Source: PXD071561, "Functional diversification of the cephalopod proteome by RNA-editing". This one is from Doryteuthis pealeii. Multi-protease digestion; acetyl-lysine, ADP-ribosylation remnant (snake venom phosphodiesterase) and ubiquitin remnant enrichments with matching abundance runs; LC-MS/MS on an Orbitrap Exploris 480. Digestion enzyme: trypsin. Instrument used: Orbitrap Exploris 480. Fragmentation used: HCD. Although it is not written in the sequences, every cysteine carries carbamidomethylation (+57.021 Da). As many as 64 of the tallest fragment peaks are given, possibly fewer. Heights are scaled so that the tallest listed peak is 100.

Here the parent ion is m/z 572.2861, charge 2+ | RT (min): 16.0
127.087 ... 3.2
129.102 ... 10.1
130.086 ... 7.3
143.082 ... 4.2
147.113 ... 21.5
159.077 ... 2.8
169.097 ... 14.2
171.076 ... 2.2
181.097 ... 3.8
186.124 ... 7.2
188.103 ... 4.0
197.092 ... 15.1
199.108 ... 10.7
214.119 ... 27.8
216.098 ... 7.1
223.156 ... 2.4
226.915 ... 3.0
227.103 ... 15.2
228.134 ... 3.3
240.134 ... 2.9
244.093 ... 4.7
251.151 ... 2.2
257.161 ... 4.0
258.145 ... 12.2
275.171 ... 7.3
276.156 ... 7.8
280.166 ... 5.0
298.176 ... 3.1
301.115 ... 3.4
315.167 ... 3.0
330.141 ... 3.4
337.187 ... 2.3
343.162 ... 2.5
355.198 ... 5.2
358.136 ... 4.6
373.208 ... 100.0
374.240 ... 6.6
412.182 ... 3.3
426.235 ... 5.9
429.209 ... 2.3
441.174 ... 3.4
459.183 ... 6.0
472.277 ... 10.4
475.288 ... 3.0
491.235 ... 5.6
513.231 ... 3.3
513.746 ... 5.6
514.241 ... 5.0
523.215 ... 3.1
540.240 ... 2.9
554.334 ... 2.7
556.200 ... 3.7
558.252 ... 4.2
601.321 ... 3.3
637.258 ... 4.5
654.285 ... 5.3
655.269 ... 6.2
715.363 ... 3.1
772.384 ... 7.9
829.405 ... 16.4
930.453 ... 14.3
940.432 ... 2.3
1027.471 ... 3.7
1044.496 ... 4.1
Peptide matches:
1. VNTGGNEVPEK, 0.99
Modified residues: none
Elemental formula: C47H78N14O19
Calculated mass: 1142.5568 Da
Intensity explained: 75%
Cleavages seen: 10 of 10
Measured neutral mass: 1142.558 Da
Specificity: one end was not made by the enzyme
Order taken from the database: none
Assigned peaks:
127.087 ... 3.2 (?)
129.102 ... 10.1 (y1-H2O)
130.086 ... 7.3 (y1-NH3)
143.082 ... 4.2 (?)
147.113 ... 21.5 (y1)
159.077 ... 2.8 (int(TG))
169.097 ... 14.2 (?)
171.076 ... 2.2 (?)
181.097 ... 3.8 (?)
186.124 ... 7.2 (a2)
188.103 ... 4.0 (int(NT-CO))
197.092 ... 15.1 (b2-NH3)
199.108 ... 10.7 (int(PE-CO))
214.119 ... 27.8 (b2)
216.098 ... 7.1 (int(NT))
223.156 ... 2.4 (?)
226.915 ... 3.0 (?)
227.103 ... 15.2 (int(PE))
228.134 ... 3.3 (?)
240.134 ... 2.9 (?)
244.093 ... 4.7 (int(NE))
251.151 ... 2.2 (?)
257.161 ... 4.0 (?)
258.145 ... 12.2 (y2-H2O)
275.171 ... 7.3 (?)
276.156 ... 7.8 (y2)
280.166 ... 5.0 (?)
298.176 ... 3.1 (?)
301.115 ... 3.4 (int(GNE))
315.167 ... 3.0 (b3)
330.141 ... 3.4 (int(NTGG))
337.187 ... 2.3 (?)
343.162 ... 2.5 (int(NEV))
355.198 ... 5.2 (y3-H2O)
358.136 ... 4.6 (int(GGNE))
373.208 ... 100.0 (y3)
374.240 ... 6.6 (?)
412.182 ... 3.3 (b5-NH3)
426.235 ... 5.9 (?)
429.209 ... 2.3 (b5)
441.174 ... 3.4 (?)
459.183 ... 6.0 (?)
472.277 ... 10.4 (y4)
475.288 ... 3.0 (?)
491.235 ... 5.6 (?)
513.231 ... 3.3 (?)
513.746 ... 5.6 (y10-H2O 2+)
514.241 ... 5.0 (y10-NH3 2+)
523.215 ... 3.1 (?)
540.240 ... 2.9 (?)
554.334 ... 2.7 (?)
556.200 ... 3.7 (?)
558.252 ... 4.2 (?)
601.321 ... 3.3 (y5)
637.258 ... 4.5 (?)
654.285 ... 5.3 (b7-H2O)
655.269 ... 6.2 (b7-NH3)
715.363 ... 3.1 (y6)
772.384 ... 7.9 (y7)
829.405 ... 16.4 (y8)
930.453 ... 14.3 (y9)
940.432 ... 2.3 (?)
1027.471 ... 3.7 (y10-NH3)
1044.496 ... 4.1 (y10)